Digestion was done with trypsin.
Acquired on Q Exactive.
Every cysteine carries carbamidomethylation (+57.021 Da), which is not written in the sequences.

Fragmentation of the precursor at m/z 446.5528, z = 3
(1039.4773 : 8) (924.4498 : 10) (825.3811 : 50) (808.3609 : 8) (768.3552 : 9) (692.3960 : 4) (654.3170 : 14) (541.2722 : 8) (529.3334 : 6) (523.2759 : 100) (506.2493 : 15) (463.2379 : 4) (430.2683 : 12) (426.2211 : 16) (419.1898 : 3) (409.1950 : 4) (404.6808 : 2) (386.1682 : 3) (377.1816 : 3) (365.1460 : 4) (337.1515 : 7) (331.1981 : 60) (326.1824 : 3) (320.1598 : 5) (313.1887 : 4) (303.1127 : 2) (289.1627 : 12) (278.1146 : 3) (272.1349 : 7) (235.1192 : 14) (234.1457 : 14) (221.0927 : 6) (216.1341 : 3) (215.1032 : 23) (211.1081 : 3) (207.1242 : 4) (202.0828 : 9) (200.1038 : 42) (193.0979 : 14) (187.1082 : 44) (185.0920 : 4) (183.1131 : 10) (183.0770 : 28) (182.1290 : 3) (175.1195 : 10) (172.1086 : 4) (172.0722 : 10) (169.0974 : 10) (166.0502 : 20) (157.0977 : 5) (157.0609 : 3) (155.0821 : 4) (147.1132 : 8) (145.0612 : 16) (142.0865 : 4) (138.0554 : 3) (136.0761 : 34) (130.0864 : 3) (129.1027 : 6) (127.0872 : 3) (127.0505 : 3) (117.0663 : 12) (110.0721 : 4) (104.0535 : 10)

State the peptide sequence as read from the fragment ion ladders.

Precursor m/z 446.5528, charge 3+, neutral mass 1336.637 Da.

The y ions, taken from the C-terminus, build up from water plus a proton (19.018):
y1 175.1195: +156.1017 = R
y2 289.1627: +114.0432 = N
y3 426.2211: +137.0584 = H
y4 523.2759: +97.0548 = P
y5 654.3170: +131.0411 = M
y6 768.3552: +114.0382 = N
y7 825.3811: +57.0259 = G
y8 924.4498: +99.0687 = V
y9 1039.4773: +115.0275 = D
Whole peptide (MH+) minus the last y ion: 298.17 = an unresolved gap

Together the steps give {298.17}DVGNMPHNR, with each open stretch written as its mass.

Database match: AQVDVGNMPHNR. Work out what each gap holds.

Gap 298.17 -> AQV (298.164)
The whole peptide comes to 1336.631 Da, against 1336.637 measured.

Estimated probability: 99%
Identified fragments: 523.28: y4 | 825.38: y7 | 187.11: VD-CO internal | 200.10: b2 | 183.08: b2-NH3 | 215.10: VD internal | 426.22: y3 | 506.25: y4-NH3 | 235.12: PH internal | 654.32: y5 | 289.16: y2 | 924.45: y8 | 175.12: y1 | 172.07: GN internal | 104.05: Imm-M | 768.36: y6 | 1039.48: y9 | 808.36: y7-NH3 | 272.13: y2-NH3 | 129.10: VG-CO internal | 157.10: VG internal | 172.11: a2 | 409.20: y3-NH3 | 110.07: Imm-H | 207.12: PH-CO internal | 386.17: DVGN internal | 303.11: GNM internal | 404.68: y7-NH3 2+
Probably co-isolated: SGGYVVPSK [z=2] - 145.06: b2 | 147.11: y1 | 202.08: b3 | 234.15: y2 | 331.20: y3 | 365.15: b4 | 430.27: y4 | 529.33: y5 | 692.40: y6